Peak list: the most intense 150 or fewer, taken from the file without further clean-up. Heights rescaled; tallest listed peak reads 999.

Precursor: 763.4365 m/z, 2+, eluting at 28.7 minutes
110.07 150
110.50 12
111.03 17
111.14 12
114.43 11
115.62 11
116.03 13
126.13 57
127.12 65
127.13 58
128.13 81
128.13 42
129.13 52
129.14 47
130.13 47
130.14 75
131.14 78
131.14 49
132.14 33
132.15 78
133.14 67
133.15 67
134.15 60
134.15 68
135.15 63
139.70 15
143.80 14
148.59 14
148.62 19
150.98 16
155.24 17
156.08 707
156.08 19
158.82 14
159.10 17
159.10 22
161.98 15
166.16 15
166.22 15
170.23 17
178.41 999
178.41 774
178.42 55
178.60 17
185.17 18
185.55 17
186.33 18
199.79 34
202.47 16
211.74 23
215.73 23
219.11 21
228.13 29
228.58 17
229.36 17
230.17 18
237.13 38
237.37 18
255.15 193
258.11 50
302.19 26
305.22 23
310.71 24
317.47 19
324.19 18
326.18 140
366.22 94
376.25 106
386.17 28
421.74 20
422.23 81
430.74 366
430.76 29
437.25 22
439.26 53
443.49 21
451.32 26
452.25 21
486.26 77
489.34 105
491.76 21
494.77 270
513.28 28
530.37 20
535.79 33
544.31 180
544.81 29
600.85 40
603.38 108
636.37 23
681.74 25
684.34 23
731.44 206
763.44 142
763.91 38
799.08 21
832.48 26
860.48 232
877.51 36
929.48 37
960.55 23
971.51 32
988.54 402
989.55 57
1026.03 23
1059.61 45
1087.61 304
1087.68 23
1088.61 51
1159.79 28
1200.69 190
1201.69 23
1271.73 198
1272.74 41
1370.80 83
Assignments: 156.08 -> y_1, 255.15 -> y_2, 326.18 -> y_3, 439.26 -> y_4, 376.25 -> b_1, 489.34 -> b_2, 603.38 -> b_3, 731.44 -> b_4, 860.48 -> b_5, 988.54 -> b_6, 1087.61 -> b_7, 1200.69 -> b_8, 1271.73 -> b_9, 1370.80 -> b_10, 237.13 -> y_2-H2O, 971.51 -> b_6-NH3, 832.48 -> a_5, 960.55 -> a_6, 1059.61 -> a_7, 763.44 -> prec(2+), 228.13 -> int. LN, 258.11 -> int. QE, 386.17 -> int. QEQ, 110.07 -> immonium H, 305.22 -> tag ion, 126.13 -> tag reporter, 127.12 -> tag reporter, 127.13 -> tag reporter, 128.13 -> tag reporter, 128.13 -> tag reporter, 129.13 -> tag reporter, 129.14 -> tag reporter, 130.13 -> tag reporter, 130.14 -> tag reporter, 131.14 -> tag reporter, 131.14 -> tag reporter, 132.14 -> tag reporter, 132.15 -> tag reporter, 133.14 -> tag reporter, 133.15 -> tag reporter, 134.15 -> tag reporter, 134.15 -> tag reporter, 135.15 -> tag reporter, 989.55 -> b_6 M+1, 1088.61 -> b_7 M+1, 1201.69 -> b_8 M+1, 1272.74 -> b_9 M+1
Peptide call: (+304.21)-ALNQEQVIAVH, 0.99
Formula: C61[13C]7H113N17[15N]2O20
Monoisotopic mass: 1524.8585 Da
Precursor mass error: -0.0 ppm
Explained intensity: 54%
Species: Homo sapiens
Measured neutral mass: 1524.858 Da
Stretches of unproven order: none

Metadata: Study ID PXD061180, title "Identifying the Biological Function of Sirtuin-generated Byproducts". The sample analysed here came from Homo sapiens. Sample conditions: strain: HCT116; material: cell lysate; extract: soluble fraction after 48-58 °C heat gradient; multiplexed treatments: water control, O-acetyl-ADP-ribose, ADP-ribose, nicotinamide, NAD, AMP (1 mM each). Peptides were produced with trypsin as the protease. MS instrument: Orbitrap Fusion Lumos | fragmentation: HCD.